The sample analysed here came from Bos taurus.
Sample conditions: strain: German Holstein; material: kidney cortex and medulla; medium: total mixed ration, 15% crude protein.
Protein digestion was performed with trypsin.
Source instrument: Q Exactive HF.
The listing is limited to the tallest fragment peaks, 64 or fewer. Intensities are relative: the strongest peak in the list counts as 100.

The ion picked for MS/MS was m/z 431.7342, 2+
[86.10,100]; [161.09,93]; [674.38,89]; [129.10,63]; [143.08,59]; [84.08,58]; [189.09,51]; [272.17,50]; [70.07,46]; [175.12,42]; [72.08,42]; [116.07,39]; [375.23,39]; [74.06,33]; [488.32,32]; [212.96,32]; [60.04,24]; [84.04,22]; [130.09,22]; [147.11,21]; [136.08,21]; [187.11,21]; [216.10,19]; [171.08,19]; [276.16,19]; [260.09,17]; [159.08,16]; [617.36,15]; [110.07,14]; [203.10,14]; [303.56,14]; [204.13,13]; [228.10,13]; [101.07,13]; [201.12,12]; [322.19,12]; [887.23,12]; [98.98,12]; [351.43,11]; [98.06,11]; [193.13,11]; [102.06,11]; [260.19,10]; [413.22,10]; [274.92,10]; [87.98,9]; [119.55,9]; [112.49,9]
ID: STGELVTR
Confidence: 99%
Other possibilities: nothing close
Modified residues: none
Calculated mass: 861.4556 Da
Cleavages seen: 6 of 7
Species: Bos taurus
Order not fixed by the main ion series: S1-T2
Fragment assignments:
[86.10,100] L/I immonium; [161.09,93] a2; [674.38,89] y6; [129.10,63] none; [143.08,59] none; [84.08,58] none; [189.09,51] b2; [272.17,50] none; [70.07,46] none; [175.12,42] y1; [72.08,42] V immonium; [116.07,39] none; [375.23,39] y3; [74.06,33] T immonium; [488.32,32] y4; [212.96,32] none; [60.04,24] a1; [84.04,22] E-18 immonium; [130.09,22] none; [147.11,21] none; [136.08,21] none; [187.11,21] none; [216.10,19] none; [171.08,19] b2-18; [276.16,19] y2; [260.09,17] none; [159.08,16] internal TG; [617.36,15] y5; [110.07,14] none; [203.10,14] none; [303.56,14] none; [204.13,13] none; [228.10,13] b3-18; [101.07,13] none; [201.12,12] internal VT; [322.19,12] none; [887.23,12] none; [98.98,12] none; [351.43,11] none; [98.06,11] none; [193.13,11] none; [102.06,11] E immonium; [260.19,10] none; [413.22,10] none; [274.92,10] none; [87.98,9] none; [119.55,9] none; [112.49,9] none